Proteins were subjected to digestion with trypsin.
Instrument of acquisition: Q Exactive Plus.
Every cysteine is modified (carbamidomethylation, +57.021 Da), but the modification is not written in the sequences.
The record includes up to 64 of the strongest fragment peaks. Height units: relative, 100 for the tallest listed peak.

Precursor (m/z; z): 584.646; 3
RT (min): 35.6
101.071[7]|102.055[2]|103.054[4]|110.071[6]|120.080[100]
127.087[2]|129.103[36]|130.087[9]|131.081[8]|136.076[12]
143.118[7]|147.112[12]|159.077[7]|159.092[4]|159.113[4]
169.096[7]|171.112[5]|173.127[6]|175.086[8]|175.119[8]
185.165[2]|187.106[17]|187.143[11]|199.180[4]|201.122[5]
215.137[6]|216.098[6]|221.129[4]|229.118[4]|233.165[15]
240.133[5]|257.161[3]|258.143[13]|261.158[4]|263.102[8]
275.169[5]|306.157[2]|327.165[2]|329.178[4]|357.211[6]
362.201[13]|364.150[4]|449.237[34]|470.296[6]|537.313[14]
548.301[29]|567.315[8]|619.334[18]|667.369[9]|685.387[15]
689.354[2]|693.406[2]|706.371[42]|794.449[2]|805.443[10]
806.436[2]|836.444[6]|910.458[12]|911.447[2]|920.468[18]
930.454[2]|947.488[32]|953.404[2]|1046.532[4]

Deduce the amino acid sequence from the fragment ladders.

From precursor m/z 584.646 and charge 3+, the neutral mass comes to 1750.916 Da.

y series, reading in from the C-terminus, initial value water plus a proton (19.018):
y1 147.112: +128.094 = K
y2 275.169: +128.057 = Q
y3 362.201: +87.032 = S
y4 449.237: +87.036 = S
y5 548.301: +99.064 = V
y6 619.334: +71.033 = A
y7 706.371: +87.037 = S
y8 805.443: +99.072 = V
y9 920.468: +115.025 = D
Last y ion to whole peptide (MH+): 831.46 = an unread stretch

b ladder from the N-terminus, baseline proton = 1.007:
b? 357.211: +356.204 = an unread stretch
b? 470.296: +113.085 = L/I
b? 685.387: +215.091 = a gap that fits N + T, or Q + S (order open)
b? 947.488: +262.101 = a gap that fits D + F (order open)

Across the two ladders, b 685.387 to the complement of y 920.468: 147.08 = F

The steps fix <gap 356.204>L<gap 215.091>FDVSAVSSQK, where a mass stands for residues that they leave open. L is written for L/I.

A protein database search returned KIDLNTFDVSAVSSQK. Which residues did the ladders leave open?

- KID: calculated 356.206, observed 356.204
- NT: calculated 215.091, observed 215.091
The whole peptide comes to 1750.910 Da, against 1750.916 measured.

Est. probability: 99%
Fragment ions: 147.112 y1 | 275.169 y2 | 362.201 y3 | 449.237 y4 | 548.301 y5 | 619.334 y6 | 706.371 y7 | 805.443 y8 | 920.468 y9 | 357.211 b3 | 470.296 b4 | 685.387 b6 | 947.488 b8 | 1046.532 b9 | 129.103 y1-H2O | 130.087 y1-NH3 | 257.161 y2-H2O | 258.143 y2-NH3 | 689.354 y7-NH3 | 567.315 b5-NH3 | 667.369 b6-H2O | 930.454 b8-NH3 | 131.081 internal-SA-CO | 143.118 internal-AV-CO | 159.077 internal-SA | 159.113 internal-VS-CO | 169.096 internal-VS-H2O | 171.112 internal-AV | 187.106 internal-VS | 201.122 internal-ID-CO | 216.098 internal-NT | 229.118 internal-ID | 263.102 internal-FD | 329.178 internal-LNT | 364.150 internal-TFD | 101.071 Imm-Q | 120.080 Imm-F